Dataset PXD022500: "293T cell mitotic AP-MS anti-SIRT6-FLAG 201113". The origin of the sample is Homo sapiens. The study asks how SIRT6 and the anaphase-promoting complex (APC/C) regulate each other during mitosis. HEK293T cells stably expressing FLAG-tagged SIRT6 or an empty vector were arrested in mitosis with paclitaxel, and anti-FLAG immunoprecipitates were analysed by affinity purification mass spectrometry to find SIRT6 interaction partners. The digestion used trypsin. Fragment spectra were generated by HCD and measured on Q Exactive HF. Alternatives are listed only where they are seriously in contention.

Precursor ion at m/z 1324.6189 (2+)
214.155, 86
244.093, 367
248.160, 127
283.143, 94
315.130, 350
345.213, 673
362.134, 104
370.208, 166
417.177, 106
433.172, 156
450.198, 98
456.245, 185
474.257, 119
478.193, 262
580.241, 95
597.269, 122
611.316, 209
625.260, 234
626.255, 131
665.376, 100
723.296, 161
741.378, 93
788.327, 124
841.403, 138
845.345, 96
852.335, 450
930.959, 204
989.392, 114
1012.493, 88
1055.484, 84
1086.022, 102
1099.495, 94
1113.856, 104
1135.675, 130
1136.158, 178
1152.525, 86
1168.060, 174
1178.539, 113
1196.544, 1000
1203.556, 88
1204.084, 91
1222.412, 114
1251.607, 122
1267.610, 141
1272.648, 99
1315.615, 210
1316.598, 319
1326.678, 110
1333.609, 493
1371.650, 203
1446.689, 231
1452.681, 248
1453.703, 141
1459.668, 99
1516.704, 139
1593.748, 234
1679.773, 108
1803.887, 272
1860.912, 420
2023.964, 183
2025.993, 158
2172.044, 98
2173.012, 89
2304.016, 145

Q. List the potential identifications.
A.
1. DGAAYFYGPIFIHPEETEHEPTK 99%

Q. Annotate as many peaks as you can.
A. y2+ (248.160), y3+ (345.213), y4+ (474.257), y5+ (611.316), y7+ (841.403), y9+ (1099.495), y10+ (1196.544), y11+ (1333.609), y12+ (1446.689), y13+ (1593.748), y15+ (1803.887), y16+ (1860.912), y16++ (930.959), y17+ (2023.964), y17++ (1012.493), y18++ (1086.022), b3+ (244.093), b4+ (315.130), b5+ (478.193), b6+ (625.260), b7+ (788.327), b8+ (845.345), b10+ (1055.484), b13+ (1452.681), b20+ (2304.016), b20++ (1152.525), y4-H2O+ (456.245), y10-H2O+ (1178.539), a5+ (450.198), a6+ (597.269), PEETEH internal (723.296)

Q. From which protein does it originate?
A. Protein polybromo-1 (PBRM1, Q86U86), residues 1186 to 1208.

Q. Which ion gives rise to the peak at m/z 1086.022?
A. The ion y18++ gives the peak at m/z 1086.022; it corresponds to the last 18 residues (FYGPIFIHPEETEHEPTK), charge 2+.

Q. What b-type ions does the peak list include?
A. b3, b4, b5, b6, b7, b8, b10, b13 and b20.

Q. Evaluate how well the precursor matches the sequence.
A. Error +0.1 ppm vs. calculated m/z 1324.6188.